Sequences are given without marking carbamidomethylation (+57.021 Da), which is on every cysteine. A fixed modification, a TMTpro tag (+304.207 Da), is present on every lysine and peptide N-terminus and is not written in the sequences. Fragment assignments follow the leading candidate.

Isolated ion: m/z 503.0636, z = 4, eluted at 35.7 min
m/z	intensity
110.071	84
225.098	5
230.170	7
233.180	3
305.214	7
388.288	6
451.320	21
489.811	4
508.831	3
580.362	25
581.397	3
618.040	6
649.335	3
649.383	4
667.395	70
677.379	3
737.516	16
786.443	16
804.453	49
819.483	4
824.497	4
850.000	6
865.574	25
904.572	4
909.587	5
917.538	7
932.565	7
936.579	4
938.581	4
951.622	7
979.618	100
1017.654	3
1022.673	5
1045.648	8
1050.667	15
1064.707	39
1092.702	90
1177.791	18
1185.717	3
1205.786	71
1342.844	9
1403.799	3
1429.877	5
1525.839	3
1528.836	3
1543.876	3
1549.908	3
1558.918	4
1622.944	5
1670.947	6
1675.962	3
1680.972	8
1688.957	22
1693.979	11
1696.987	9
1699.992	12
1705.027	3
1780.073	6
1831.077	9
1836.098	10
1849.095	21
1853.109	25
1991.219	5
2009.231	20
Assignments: 110.071 (imm(H)) | 225.098 (internal-HS) | 305.214 (whole tag) | 451.320 (y1) | 580.362 (y2) | 649.383 (y3-H2O) | 667.395 (y3) | 737.516 (b1) | 786.443 (y4-H2O) | 804.453 (y4) | 865.574 (b2) | 917.538 (y5) | 951.622 (a3) | 979.618 (b3) | 1064.707 (a4) | 1092.702 (b4) | 1177.791 (a5) | 1205.786 (b5) | 1342.844 (b6) | 1429.877 (b7) | 1558.918 (b8) | 2009.231 (p)
Call: KQNLLHSEK (very high, 99%)
PTMs: only the fixed ones
Formula: C71[13C]21H156N18[15N]6O24
Calculated monoisotopic mass: 2008.2251 Da
Error: +0.1 ppm
Share of listed intensity explained: 71%
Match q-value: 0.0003
Source protein: Protein phosphatase 1 regulatory subunit 12A (Ppp1r12a, Q10728)
Residues: 286-294
Taxon: Rattus norvegicus
Precursor neutral mass: 2008.225 Da

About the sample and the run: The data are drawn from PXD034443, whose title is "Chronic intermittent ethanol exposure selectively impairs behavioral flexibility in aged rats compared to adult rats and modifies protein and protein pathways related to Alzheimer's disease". Sample from Rattus norvegicus. Sample details: material: hippocampus; time: young adult (8 weeks old at start); tmt mix: ethanol gavage and water gavage rats; fraction: 15. The proteins had been digested by trypsin. The measurements were made on Q Exactive HF.